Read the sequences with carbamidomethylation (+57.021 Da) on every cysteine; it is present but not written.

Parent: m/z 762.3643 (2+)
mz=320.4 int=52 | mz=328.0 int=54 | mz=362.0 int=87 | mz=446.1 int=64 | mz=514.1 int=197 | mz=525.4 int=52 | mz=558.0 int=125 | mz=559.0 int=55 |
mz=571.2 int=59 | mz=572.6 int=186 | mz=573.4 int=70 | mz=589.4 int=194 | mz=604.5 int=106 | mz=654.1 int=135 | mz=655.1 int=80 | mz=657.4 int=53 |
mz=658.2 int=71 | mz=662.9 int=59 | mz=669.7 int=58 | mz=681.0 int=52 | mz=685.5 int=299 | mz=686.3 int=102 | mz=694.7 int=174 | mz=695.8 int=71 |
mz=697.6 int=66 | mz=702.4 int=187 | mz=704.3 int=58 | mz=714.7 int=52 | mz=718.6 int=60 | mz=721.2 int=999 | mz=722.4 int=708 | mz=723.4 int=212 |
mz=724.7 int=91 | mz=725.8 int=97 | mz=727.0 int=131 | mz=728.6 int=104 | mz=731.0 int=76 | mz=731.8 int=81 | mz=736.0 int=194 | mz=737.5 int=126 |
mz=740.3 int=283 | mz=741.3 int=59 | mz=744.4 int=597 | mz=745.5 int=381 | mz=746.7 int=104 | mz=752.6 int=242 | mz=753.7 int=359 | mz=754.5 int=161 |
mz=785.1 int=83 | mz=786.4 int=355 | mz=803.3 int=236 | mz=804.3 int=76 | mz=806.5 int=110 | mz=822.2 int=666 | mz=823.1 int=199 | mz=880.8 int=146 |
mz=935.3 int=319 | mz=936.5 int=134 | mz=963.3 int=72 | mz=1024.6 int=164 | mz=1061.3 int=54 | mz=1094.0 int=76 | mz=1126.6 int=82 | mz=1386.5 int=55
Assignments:
ion	m/z
b5-18	571.2
b5 or y10^2	589.4
y11^2	662.9
b6	702.4
y6-17	704.3
y6	721.2
y12^2	727.0
prec-18^2	753.7
b7-17	786.4
b7	803.3
y7	822.2
y7+i	823.1
y8	935.3
y8+i	936.5
Assignment: AQFNQLTPENSM[+15.9949]K
Assignment confidence: 90%
Next best: none
Elemental formula: C64H102N18O23S; Calculated mass: 1522.7086 Da; Mass error: +3.6 ppm; Backbone bonds with an ion: 5 of 12; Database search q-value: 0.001; Precursor neutral mass: 1522.714 Da; Order taken from the database: F3-Q5, P8-K13

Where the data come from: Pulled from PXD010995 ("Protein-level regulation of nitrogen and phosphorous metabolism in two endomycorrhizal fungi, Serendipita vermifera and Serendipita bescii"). Taxon: Serendipita vermifera MAFF 305830. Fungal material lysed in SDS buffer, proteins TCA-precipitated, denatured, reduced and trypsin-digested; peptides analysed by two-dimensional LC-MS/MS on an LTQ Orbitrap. Recorded for this sample: method: 2D LC-MS/MS, LTQ Orbitrap. Cleaved with trypsin. MS2 resolution: low (0.5 m/z tolerance).